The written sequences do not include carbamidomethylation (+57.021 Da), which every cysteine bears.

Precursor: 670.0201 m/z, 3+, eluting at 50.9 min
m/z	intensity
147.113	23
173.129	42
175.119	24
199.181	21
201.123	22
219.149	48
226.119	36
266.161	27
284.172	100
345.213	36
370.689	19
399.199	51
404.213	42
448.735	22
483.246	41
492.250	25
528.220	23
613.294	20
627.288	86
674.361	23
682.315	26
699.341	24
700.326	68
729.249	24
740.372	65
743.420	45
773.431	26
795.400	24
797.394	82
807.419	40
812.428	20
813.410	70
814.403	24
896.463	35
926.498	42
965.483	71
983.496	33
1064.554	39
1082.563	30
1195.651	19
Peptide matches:
1. HFDQVIGVSVLLSVDN[Deamidated]HK	secure, 98%
Bonds covered: 13 of 17 | Species: Cupriavidus necator | Precursor neutral mass: 2007.038 Da
Fragment annotation:
- y1, 147.113
- int. LS-CO, 173.129
- int. LS, 201.123
- y2-H2O, 266.161
- y2, 284.172
- b6++, 370.689
- y3, 399.199
- b8++, 448.735
- b9-H2O++, 483.246
- b9++, 492.250
- b4, 528.220
- y5, 613.294
- b5, 627.288
- y6-H2O, 682.315
- y6, 700.326
- b6, 740.372
- y7-H2O, 795.400
- b7, 797.394
- y7, 813.410
- b8, 896.463
- y8, 926.498
- b9-H2O, 965.483
- b9, 983.496
- b10-H2O, 1064.554
- b10, 1082.563
- b11, 1195.651

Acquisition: Organism(s): Cupriavidus necator H16. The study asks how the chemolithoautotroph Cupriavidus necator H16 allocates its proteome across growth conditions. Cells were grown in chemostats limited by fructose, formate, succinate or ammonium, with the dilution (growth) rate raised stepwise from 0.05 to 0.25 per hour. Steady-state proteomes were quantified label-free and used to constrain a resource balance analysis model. Protein cleavage by trypsin. Measured on Q Exactive HF (HCD).